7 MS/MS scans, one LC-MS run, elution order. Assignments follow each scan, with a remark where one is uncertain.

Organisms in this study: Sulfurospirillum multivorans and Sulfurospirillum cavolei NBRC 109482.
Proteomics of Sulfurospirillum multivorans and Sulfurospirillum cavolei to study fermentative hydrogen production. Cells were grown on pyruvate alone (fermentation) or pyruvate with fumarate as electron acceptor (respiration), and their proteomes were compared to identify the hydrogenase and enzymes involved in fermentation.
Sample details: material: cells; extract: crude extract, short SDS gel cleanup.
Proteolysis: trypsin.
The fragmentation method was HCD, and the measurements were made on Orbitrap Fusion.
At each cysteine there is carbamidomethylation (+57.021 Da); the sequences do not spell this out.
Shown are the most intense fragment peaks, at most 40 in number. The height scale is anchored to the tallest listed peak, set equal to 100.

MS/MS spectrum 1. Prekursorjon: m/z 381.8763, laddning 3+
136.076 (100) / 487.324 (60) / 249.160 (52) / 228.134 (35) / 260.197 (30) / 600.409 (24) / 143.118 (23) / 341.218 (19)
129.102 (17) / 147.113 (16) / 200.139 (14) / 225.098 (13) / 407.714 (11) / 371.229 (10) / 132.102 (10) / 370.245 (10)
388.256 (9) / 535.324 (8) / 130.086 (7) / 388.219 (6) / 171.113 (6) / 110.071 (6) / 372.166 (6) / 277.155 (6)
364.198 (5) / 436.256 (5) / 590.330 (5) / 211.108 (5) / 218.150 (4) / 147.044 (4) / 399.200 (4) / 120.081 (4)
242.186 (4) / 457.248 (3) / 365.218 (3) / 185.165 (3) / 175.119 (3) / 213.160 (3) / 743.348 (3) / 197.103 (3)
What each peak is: 132.102 is y1; 171.113 is b2; 213.160 is y2-18; 143.118 is a2; 110.071 is imm. H; 120.081 is imm. F
Possible identities:
1. AVSHFKENVL | about even
Precursor neutral mass: 1142.607 Da

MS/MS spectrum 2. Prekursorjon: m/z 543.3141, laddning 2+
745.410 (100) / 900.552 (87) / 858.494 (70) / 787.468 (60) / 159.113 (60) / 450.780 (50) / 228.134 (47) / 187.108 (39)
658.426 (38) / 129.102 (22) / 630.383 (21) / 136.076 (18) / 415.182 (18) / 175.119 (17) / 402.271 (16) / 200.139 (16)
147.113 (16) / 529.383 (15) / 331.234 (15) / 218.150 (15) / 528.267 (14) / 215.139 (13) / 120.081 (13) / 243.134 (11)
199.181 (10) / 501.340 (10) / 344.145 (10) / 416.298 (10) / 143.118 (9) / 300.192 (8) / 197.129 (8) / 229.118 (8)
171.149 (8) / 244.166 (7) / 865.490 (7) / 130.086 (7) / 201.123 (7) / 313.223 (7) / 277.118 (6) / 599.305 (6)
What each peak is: 147.113 is y1; 218.150 is y2; 331.234 is y3; 402.271 is y4; 501.340 is y5; 630.383 is y6; 745.410 is y7; 858.494 is y8; 228.134 is b3; 129.102 is y1-18; 130.086 is y1-17; 201.123 is y2-17; 313.223 is y3-18; 200.139 is a3; 344.145 is int(DEV); 415.182 is int(DEVA)
Possible identities:
1. GGIIDEVALAK | almost certain
Modified residues: none; Error: +0.8 ppm; Precursor neutral mass: 1084.614 Da
Probably co-isolated: SVLEEILKR, 2+, precursor 543.83. Ions: 175.119 is y1; 187.108 is b2; 300.192 is b3; 416.298 is y3; 529.383 is y4; 658.426 is y5; 787.468 is y6; 900.552 is y7

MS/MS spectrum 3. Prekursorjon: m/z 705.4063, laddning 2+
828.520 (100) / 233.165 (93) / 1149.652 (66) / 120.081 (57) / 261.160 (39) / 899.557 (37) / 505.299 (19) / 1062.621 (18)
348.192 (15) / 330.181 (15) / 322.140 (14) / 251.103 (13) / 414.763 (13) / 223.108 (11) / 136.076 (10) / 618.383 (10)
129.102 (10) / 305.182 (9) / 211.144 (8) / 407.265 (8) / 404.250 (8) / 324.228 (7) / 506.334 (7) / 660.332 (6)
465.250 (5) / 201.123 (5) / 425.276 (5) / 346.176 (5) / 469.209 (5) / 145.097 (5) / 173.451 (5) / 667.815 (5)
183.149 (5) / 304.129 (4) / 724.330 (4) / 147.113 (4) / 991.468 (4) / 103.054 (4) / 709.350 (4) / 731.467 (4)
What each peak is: 147.113 is y1; 305.182 is y3; 404.250 is y4; 505.299 is y5; 618.383 is y6; 731.467 is y7; 828.520 is y8; 414.763 is y8^2+; 899.557 is y9; 1062.621 is y10; 1149.652 is y11; 261.160 is b2; 348.192 is b3; 129.102 is y1-18; 201.123 is y2-17; 330.181 is b3-18; 233.165 is a2; 183.149 is int(PL-28); 211.144 is int(PL); 223.108 is int(SY-28); 251.103 is int(SY); 304.129 is int(SYA-18); 322.140 is int(SYA); 324.228 is int(PLI); 425.276 is int(PLIT); 120.081 is imm. F; 136.076 is imm. Y
Possible identities:
1. FLSYAPLITVSAK | almost certain
Modified residues: none; Error: +1.0 ppm; Precursor neutral mass: 1408.798 Da

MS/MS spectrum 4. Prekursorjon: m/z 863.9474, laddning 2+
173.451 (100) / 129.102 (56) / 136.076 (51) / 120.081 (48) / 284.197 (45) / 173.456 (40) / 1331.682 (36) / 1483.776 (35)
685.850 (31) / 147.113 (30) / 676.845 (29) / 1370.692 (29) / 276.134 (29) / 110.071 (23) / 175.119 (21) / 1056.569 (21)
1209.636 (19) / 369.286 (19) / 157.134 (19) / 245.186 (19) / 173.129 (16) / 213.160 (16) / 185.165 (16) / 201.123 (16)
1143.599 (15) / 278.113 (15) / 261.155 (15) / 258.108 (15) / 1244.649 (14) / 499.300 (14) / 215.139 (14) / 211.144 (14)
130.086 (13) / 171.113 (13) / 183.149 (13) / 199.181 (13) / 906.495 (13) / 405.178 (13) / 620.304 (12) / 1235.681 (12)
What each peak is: 147.113 is y1; 906.495 is y8; 1209.636 is y11; 276.134 is b2; 405.178 is b3; 129.102 is y1-18; 130.086 is y1-17; 120.081 is imm. F
Possible identities:
1. FQELTTTGFAEELIK | highly likely
Modified residues: none; Error: -1.3 ppm; Precursor neutral mass: 1725.880 Da
Probably co-isolated: IGLISTSPDRNDTIIL, 2+, precursor 864.48. Ions: 171.113 is b2; 245.186 is y2; 284.197 is b3; 1056.569 is y9; 1143.599 is y10; 1244.649 is y11; 1331.682 is y12; 1370.692 is b13; 1483.776 is b14

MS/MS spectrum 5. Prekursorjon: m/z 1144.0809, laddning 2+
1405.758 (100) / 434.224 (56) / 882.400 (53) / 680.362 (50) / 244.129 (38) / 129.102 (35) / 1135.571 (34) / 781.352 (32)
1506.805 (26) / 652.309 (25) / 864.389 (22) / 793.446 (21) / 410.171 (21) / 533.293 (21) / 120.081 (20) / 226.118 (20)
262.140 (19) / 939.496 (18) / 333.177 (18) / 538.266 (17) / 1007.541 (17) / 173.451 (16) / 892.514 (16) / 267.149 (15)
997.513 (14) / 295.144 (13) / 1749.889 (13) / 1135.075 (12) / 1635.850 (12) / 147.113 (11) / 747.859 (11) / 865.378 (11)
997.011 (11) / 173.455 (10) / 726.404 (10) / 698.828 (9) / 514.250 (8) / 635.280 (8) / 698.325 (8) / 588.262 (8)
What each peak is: 147.113 is y1; 262.140 is y2; 333.177 is y3; 434.224 is y4; 533.293 is y5; 680.362 is y6; 793.446 is y7; 892.514 is y8; 1007.541 is y9; 1405.758 is y13; 1506.805 is y14; 1635.850 is y15; 1749.889 is y16; 939.496 is y17^2+; 997.011 is y18^2+; 295.144 is b2; 410.171 is b3; 538.266 is b4; 652.309 is b5; 781.352 is b6; 882.400 is b7; 698.325 is b12^2+; 747.859 is b13^2+; 129.102 is y1-18; 244.129 is y2-18; 635.280 is b5-17; 864.389 is b7-18; 865.378 is b7-17; 267.149 is a2; 1135.075 is precursor-18^2+; 1135.571 is precursor-17^2+; 514.250 is int(PSTID); 120.081 is imm. F; 698.828 is b12^2+ M+1; 997.513 is y18^2+ M+1
Possible identities:
1. FFDKNETPSTIDVIFVTADK | almost certain
Modified residues: none; Error: +2.3 ppm; Precursor neutral mass: 2286.147 Da

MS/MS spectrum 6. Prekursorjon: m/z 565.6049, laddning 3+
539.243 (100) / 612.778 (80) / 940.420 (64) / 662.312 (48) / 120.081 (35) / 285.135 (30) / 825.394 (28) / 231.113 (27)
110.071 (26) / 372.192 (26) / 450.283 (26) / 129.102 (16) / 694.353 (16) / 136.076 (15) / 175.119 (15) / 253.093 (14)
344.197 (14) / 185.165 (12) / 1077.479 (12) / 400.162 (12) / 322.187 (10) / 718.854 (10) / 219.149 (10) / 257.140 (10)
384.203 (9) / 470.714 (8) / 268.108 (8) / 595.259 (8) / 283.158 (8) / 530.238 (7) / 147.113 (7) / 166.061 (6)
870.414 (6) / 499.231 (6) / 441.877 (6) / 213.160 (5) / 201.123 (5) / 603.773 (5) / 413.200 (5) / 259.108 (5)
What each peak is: 175.119 is y1; 322.187 is y2; 450.283 is y3; 283.158 is y4^2+; 694.353 is y5; 825.394 is y6; 413.200 is y6^2+; 940.420 is y7; 470.714 is y7^2+; 1077.479 is y8; 539.243 is y8^2+; 612.778 is y9^2+; 662.312 is y10^2+; 441.877 is y10^3+; 718.854 is y11^2+; 259.108 is b2; 372.192 is b3; 870.414 is b7; 530.238 is y8-18^2+; 603.773 is y9-18^2+; 231.113 is a2; 344.197 is a3; 185.165 is int(IV-28); 213.160 is int(IV); 253.093 is int(HD); 257.140 is int(FH-28); 285.135 is int(FH); 384.203 is int(VFH); 400.162 is int(FHD); 499.231 is int(VFHD); 110.071 is imm. H; 120.081 is imm. F
Possible identities:
1. (-17.03)-QFIVFHDMEDKFR | almost certain
Modified residues: cyclisation to pyroglutamate on the N-terminus; Error: +0.4 ppm; Precursor neutral mass: 1693.793 Da

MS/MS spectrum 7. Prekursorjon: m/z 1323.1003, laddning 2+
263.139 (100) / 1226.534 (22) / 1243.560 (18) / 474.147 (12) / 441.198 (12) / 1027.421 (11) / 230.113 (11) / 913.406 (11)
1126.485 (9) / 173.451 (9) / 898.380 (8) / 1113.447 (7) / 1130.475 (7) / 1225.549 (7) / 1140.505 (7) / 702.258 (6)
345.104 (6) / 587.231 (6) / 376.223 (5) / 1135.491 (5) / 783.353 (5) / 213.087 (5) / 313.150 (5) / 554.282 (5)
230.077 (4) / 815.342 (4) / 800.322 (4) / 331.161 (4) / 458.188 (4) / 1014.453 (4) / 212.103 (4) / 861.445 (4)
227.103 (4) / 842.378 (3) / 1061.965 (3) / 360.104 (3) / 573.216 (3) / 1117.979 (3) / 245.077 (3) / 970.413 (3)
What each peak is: 263.139 is y2; 376.223 is y3; 230.113 is b2; 331.161 is b3; 1130.475 is b10; 1243.560 is b11; 842.378 is b15^2+; 1135.491 is b20^2+; 212.103 is b2-18; 213.087 is b2-17; 313.150 is b3-18; 1113.447 is b10-17; 1225.549 is b11-18; 1226.534 is b11-17; 1061.965 is b19-18^2+; 1126.485 is b20-18^2+; 227.103 is int(PE); 230.077 is int(ND); 245.077 is int(DE); 345.104 is int(NDD); 360.104 is int(DDE); 441.198 is int(PDID); 458.188 is int(DIND); 474.147 is int(NDDE); 554.282 is int(PDIDI)
Possible identities:
1. QTTPEYSGHEIPDIDINDDEIPF | highly likely
Modified residues: none; Error: +1.7 ppm; Precursor neutral mass: 2644.186 Da